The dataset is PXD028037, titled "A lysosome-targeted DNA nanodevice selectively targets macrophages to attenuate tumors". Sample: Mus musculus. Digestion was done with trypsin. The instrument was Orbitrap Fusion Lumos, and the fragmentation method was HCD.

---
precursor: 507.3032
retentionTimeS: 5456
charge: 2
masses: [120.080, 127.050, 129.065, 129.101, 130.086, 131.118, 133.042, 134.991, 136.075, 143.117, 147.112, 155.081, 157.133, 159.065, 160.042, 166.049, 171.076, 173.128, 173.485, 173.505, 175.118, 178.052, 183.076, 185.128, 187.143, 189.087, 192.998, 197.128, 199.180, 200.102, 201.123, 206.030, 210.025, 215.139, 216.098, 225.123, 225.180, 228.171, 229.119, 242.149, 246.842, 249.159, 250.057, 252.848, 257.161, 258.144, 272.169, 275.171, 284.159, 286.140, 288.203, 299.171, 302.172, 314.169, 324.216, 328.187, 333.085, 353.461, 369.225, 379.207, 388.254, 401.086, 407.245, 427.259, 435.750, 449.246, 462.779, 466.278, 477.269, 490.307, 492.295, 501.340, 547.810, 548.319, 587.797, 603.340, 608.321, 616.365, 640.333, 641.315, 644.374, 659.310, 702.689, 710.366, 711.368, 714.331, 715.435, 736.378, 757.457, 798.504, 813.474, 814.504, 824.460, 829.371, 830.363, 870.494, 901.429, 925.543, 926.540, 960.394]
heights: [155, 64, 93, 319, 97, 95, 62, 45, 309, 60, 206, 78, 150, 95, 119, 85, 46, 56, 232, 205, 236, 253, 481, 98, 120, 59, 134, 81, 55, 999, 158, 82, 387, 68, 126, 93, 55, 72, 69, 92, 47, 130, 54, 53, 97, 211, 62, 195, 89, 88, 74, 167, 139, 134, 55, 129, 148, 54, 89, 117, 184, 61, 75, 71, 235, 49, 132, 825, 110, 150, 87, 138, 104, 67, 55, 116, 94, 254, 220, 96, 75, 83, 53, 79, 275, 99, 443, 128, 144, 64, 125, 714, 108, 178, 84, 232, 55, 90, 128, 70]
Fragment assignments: y1-H2O+ at 129.101 | y1-NH3+ at 130.086 | y1+ at 147.112 | b2-NH3+ at 183.076 | b2+ at 200.102 | y2-H2O+ at 257.161 | y2-NH3+ at 258.144 | y2+ at 275.171 | b3+ at 299.171 | int VVD at 314.169 | int VDL at 328.187 | y3+ at 388.254 | y8-H2O++ at 462.779 | y4+ at 501.340 | y5+ at 616.365 | y6+ at 715.435 | y7+ at 814.504 | y8-NH3+ at 925.543
Top hit: AQVVDLLQK [99%]
Modified residues: none
Chemical formula: C45H80N12O14
Precursor error: +0.1 ppm
Intensity explained: 34%
Cleavages seen: 7 of 8
Protein match: Golgb1 protein (Golgb1, B2RWW2)
Protein positions: 280-288
Neutral mass: 1012.592 Da
Stretches of unproven order: A1-Q2